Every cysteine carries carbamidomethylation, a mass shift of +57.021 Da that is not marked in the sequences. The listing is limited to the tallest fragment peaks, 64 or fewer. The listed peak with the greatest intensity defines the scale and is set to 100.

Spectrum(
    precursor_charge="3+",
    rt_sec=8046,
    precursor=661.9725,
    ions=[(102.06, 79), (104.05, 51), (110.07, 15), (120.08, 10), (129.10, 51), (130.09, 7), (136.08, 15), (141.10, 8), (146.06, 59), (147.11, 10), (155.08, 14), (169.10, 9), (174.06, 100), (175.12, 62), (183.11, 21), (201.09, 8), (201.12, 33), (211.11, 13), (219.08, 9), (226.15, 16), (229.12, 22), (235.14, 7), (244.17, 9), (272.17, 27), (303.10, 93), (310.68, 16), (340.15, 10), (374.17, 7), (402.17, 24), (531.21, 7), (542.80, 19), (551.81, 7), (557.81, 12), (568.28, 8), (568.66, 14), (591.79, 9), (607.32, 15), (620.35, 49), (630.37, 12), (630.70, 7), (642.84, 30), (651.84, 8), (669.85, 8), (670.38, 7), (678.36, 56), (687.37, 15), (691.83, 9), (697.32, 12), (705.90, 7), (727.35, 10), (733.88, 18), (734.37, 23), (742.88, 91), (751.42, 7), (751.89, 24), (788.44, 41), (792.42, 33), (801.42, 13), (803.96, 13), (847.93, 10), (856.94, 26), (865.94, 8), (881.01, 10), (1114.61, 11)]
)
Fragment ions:
175.12,y1 +R
620.35,y5
310.68,y5 2+
788.44,y7 +PA
591.79,y10 2+ +ARS[Phospho]
691.83,y12 2+ +AE
727.35,y13 2+ +A
174.06,b1 +[Acetyl]-M
303.10,b2 +E
402.17,b3 +V
531.21,b4 +E
542.80,y10-H3PO4 2+
607.32,y11-H3PO4 2+
642.84,y12-H3PO4 2+
678.36,y13-H3PO4 2+
742.88,y14-H3PO4 2+
792.42,y15-H3PO4 2+
856.94,y16-H3PO4 2+
146.06,a1
374.17,a3
141.10,internal-PA-CO
155.08,internal-PG
169.10,internal-PA
201.09,internal-EA
201.12,internal-EV-CO
211.11,internal-EV-H2O
229.12,internal-EV
102.06,imm(E)
104.05,imm(M)
136.08,imm(Y)
What it could be:
1. [Acetyl]-MEVEAAEARS[Phospho]PAPGYKR 0.99
PTMs: acetylation on the N-terminus and phosphorylation on S10
Chemical formula: C81H131N24O30PS
Precursor error: +1.8 ppm
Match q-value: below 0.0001
From protein: Zinc finger protein 668 (ZNF668, Q96K58)
Protein's organism: Homo sapiens
Observed mass: 1982.896 Da

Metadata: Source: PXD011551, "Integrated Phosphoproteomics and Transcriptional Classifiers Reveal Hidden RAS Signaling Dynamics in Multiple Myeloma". Sample origin: Homo sapiens. The sample: health: multiple myeloma; strain: AMO-1; extract: phosphopeptide enrichment (Fe3+-IMAC). Proteolysis was carried out with trypsin. Instrument = Q Exactive Plus; fragmentation = HCD.